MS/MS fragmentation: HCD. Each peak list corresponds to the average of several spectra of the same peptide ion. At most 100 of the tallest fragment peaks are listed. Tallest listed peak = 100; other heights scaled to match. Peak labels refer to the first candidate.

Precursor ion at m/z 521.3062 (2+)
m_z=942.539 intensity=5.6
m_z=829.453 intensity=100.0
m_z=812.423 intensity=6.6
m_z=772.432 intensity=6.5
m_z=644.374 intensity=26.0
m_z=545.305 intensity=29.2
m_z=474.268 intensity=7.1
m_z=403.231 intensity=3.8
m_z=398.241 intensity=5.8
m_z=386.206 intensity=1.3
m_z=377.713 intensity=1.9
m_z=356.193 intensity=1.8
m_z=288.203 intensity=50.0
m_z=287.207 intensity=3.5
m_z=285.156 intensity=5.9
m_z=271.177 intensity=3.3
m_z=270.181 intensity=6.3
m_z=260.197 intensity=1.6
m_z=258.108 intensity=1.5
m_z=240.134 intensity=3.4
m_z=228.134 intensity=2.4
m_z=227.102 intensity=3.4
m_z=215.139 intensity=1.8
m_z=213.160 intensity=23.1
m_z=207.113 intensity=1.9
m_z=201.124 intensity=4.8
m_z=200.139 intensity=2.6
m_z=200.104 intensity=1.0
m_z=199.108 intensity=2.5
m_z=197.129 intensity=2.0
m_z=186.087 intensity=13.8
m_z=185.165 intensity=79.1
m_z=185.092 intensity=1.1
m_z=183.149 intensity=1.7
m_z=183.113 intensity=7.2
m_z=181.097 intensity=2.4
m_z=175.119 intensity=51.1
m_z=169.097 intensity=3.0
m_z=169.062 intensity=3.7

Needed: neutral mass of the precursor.
Multiplying (m/z − 1.00728) by 2 gives a neutral mass of 1040.598 Da.

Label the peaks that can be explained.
{"y(1) +R": 175.119, "y(2) +L": 288.203, "y(3) +D": 403.231, "y(4) +A": 474.268, "y(5) +A": 545.305, "y(6) +V": 644.374, "y(7) +Q": 772.432, "y(8) +G": 829.453, "y(9) +I": 942.539, "b(2) +VI": 213.160, "b(3) +G": 270.181, "b(4) +Q": 398.241, "y(2)-NH3": 271.177, "y(3)-NH3": 386.206, "y(7)-H2O++": 377.713, "y(8)-NH3": 812.423, "a(2)": 185.165, "internal GQ": 186.087, "internal QV-CO": 200.139, "internal QV": 228.134, "internal AAD": 258.108, "internal GQV": 285.156, "internal GQVA": 356.193}

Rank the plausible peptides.
VIGQVAADLR
Confidence in the match: firm

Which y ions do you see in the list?
y1, y2, y3, y4, y5, y6, y7, y8 and y9.